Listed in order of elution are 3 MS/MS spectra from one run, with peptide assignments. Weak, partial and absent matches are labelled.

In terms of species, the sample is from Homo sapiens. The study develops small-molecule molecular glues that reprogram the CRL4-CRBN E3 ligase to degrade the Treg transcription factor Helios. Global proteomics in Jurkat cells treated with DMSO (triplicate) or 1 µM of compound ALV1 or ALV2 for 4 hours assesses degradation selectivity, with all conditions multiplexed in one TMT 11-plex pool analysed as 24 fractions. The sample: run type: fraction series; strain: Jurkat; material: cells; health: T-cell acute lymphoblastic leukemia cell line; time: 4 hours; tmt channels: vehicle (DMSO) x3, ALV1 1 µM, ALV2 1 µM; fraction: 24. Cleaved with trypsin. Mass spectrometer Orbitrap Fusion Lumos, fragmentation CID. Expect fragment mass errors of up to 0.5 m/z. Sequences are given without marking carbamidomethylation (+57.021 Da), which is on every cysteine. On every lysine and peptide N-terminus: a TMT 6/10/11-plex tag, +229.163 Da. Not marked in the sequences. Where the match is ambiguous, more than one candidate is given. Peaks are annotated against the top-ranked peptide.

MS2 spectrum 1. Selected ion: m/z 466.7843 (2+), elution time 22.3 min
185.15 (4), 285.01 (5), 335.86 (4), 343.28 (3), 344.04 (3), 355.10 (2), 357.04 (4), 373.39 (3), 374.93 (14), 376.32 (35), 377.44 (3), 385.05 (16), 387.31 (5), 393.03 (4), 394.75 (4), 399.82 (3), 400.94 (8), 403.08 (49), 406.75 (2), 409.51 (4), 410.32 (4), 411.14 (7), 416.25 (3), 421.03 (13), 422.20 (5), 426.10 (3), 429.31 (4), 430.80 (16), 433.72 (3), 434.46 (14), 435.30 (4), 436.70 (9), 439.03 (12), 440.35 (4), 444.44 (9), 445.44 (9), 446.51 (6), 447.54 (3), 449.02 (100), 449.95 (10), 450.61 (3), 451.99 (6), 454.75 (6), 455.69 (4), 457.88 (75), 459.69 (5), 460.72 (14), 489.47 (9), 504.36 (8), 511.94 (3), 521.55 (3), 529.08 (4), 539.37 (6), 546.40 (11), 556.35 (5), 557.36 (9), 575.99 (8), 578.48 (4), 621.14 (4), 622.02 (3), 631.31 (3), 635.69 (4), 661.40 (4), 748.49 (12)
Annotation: no ion series assigned
Match: unknown

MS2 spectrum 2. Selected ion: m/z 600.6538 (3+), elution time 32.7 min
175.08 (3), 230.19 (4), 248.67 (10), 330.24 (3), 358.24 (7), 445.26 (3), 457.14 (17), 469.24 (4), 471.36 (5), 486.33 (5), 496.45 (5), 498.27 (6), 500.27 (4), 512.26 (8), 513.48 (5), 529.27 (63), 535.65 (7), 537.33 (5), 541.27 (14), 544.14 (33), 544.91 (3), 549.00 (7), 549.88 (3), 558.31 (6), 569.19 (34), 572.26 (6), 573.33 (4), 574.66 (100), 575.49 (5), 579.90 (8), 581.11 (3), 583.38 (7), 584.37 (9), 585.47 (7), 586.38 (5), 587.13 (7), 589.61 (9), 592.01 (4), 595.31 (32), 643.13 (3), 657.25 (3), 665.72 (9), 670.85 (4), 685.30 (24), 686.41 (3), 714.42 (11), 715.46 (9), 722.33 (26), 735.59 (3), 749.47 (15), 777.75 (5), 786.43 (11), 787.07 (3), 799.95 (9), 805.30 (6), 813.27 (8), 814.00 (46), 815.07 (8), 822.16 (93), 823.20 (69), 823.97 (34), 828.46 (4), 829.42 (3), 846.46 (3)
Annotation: no ion series assigned
Match: unassigned

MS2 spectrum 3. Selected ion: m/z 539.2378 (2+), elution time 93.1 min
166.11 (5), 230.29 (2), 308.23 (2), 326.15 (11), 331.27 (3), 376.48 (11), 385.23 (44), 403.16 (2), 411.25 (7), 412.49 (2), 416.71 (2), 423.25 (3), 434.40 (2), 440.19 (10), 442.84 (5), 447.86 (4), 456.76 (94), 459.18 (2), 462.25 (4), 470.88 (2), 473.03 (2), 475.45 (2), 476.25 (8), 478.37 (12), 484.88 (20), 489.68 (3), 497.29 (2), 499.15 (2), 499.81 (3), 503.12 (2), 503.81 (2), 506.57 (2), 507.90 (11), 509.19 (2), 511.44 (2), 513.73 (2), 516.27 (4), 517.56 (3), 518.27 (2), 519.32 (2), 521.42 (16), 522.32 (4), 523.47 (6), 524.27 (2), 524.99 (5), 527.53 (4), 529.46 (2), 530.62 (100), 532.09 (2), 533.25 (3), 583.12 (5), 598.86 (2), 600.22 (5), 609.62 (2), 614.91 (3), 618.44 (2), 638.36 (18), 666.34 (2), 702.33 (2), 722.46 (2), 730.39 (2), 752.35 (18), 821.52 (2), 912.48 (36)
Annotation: no ion series assigned
Match: no reliable match